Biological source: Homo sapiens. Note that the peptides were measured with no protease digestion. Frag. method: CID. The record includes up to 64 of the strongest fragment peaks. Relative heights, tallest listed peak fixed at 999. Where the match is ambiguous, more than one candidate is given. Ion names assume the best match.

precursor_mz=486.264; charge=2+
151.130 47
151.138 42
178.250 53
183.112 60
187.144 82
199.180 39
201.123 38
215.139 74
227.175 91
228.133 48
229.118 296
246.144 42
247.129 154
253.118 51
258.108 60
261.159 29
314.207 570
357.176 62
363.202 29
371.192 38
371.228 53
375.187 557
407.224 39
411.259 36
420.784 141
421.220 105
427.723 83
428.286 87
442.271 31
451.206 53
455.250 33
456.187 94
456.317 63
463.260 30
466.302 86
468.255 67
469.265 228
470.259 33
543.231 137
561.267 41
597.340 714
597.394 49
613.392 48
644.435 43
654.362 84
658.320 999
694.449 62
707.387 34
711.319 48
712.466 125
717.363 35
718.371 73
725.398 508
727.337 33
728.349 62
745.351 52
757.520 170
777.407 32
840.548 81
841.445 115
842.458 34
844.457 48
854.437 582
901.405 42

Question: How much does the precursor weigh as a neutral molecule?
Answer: It is 970.513 Da, since (m/z − 1.00728) × 2 gives that value.

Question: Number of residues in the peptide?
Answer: 9 residues long.

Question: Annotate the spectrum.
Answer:
658.320: y6
597.340: b5
854.437: b8
314.207: b3
375.187: y4
725.398: b7
229.118: y2-H2O
247.129: y2
227.175: b2
654.362: b6
357.176: y4-H2O
258.108: internal GAE
183.112: internal LS-H2O
745.351: y7
561.267: y5
199.180: a2
201.123: internal LS
411.259: b4
707.387: b7-H2O
727.337: y7-H2O

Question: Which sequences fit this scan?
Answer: ILSPWGAEV 0.99

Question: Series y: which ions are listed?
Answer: y2, y4, y5, y6 and y7.

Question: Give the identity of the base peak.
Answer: At m/z 658.320: y6, corresponding to the last 6 residues (PWGAEV), charge 1+.

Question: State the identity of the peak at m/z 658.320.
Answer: At m/z 658.320 the ion is y6, which denotes the last 6 residues (PWGAEV), charge 1+.